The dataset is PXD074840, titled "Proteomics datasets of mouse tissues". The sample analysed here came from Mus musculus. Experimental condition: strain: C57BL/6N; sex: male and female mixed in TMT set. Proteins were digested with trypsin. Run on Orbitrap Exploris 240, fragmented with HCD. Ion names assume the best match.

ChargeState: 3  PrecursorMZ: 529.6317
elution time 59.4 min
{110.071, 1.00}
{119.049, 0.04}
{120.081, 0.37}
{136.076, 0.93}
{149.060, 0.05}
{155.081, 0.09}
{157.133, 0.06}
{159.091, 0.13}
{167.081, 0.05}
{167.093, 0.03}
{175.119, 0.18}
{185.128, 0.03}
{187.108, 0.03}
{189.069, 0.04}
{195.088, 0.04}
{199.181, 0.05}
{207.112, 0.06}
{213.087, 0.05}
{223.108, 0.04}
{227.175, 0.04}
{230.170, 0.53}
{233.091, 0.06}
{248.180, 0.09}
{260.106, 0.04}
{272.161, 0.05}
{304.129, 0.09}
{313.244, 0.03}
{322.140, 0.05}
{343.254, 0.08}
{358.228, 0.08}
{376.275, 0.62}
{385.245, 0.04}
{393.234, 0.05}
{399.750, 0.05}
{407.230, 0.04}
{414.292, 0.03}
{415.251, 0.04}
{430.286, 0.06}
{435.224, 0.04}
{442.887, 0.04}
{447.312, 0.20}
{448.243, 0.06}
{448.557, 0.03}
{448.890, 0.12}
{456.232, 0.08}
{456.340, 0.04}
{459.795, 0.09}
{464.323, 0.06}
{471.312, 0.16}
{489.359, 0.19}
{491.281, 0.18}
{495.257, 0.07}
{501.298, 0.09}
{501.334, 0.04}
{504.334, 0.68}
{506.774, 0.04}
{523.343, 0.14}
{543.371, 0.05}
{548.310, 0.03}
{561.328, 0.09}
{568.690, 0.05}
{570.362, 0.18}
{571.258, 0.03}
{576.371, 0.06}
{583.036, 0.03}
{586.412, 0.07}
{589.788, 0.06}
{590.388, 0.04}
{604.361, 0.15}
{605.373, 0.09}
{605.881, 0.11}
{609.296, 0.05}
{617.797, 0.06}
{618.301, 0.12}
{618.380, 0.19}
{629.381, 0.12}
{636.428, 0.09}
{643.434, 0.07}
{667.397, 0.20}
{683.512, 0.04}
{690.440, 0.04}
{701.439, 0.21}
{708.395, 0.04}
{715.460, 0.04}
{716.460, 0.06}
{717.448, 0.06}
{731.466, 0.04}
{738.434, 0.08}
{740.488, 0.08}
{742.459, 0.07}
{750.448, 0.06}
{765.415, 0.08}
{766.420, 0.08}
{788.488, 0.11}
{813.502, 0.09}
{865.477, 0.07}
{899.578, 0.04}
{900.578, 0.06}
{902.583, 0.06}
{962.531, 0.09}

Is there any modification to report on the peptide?
Yes: a TMT 6/10/11-plex tag on K13.

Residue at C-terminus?
It is lysine (K).

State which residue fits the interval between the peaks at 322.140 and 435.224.
The gap is 113.084, which matches leucine or isoleucine (L/I), residue mass 113.084.

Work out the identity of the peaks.
376.275: y1 +K(+229.16), 447.312: y2 +A, 504.334: y3 +G, 667.397: y4 +Y, 738.434: y5 +A, 322.140: b3 +YSA, 435.224: b4 +L, 548.310: b5 +I, 430.286: y2-NH3, 233.091: b2-H2O, 304.129: b3-H2O, 223.108: a2, 407.230: a4, 260.106: internal GMA, 272.161: internal SAL, 385.245: internal SALI, 136.076: immonium Y, 230.170: tag ion

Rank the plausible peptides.
YSALIIGMAYGAK(+229.16) (prob. 0.99)

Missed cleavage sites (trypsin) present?
Zero missed sites.

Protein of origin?
ATP synthase F(0) complex subunit e, mitochondrial (Atp5me, Q06185), residues 16 to 28.

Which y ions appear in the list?
y1, y2, y3, y4 and y5.

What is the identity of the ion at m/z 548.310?
m/z 548.310 is identified as b5, representing the first 5 residues (YSALI), charge 1+.